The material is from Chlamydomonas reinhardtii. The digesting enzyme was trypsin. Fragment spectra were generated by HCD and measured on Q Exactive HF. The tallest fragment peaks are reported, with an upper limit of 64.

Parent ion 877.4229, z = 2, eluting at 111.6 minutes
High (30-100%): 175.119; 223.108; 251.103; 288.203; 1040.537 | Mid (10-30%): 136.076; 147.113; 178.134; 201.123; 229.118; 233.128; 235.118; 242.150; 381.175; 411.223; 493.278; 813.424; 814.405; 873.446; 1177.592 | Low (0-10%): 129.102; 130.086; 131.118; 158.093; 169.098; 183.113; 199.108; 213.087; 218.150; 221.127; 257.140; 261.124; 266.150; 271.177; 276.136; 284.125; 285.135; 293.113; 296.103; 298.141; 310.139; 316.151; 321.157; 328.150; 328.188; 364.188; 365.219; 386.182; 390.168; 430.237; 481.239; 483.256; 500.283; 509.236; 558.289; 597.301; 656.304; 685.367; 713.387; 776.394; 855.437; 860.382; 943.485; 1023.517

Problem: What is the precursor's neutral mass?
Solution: The value is 1752.831 Da, the product of (m/z − 1.00728) and 2.

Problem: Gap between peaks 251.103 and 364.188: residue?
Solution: gap=113.085; residue=leucine or isoleucine (L/I); residue mass=113.084

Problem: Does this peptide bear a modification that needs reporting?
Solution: No reportable modification.

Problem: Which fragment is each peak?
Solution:
129.10  y(1)-H2O
130.09  y(1)-NH3
136.08  imm(Y)
147.11  y(1)
201.12  y(2)-NH3
218.15  y(2)
223.11  a(2)
251.10  b(2)
266.15  PPA internal
276.14  GAF internal
284.13  PAD internal
364.19  b(3)
365.22  y(3)
381.18  PPAD internal
390.17  PYE internal
493.28  y(5)
509.24  PPADGA internal
776.39  y(8)
855.44  y(9)-H2O
873.45  y(9)

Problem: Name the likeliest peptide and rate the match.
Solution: SYLQPYEPPADGAFAK
ID confidence: almost certain